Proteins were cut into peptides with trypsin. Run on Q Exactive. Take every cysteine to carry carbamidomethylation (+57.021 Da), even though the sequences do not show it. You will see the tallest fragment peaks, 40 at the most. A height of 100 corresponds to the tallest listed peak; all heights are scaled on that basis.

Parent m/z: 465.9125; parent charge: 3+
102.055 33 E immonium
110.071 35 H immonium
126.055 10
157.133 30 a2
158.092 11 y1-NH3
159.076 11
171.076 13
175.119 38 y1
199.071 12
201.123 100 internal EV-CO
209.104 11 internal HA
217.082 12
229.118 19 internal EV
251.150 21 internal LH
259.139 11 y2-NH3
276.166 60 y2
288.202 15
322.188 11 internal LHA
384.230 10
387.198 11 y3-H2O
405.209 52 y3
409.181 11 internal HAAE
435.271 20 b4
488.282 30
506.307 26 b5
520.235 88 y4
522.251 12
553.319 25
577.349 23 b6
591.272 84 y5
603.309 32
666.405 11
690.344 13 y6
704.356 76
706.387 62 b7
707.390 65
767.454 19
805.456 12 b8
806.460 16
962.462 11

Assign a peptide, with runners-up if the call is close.
1. ALLHAAEVADETR, secure

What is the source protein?
Dihydrolipoyl dehydrogenase (RAM_11050, A0A9R0NU49), residues 53 to 65.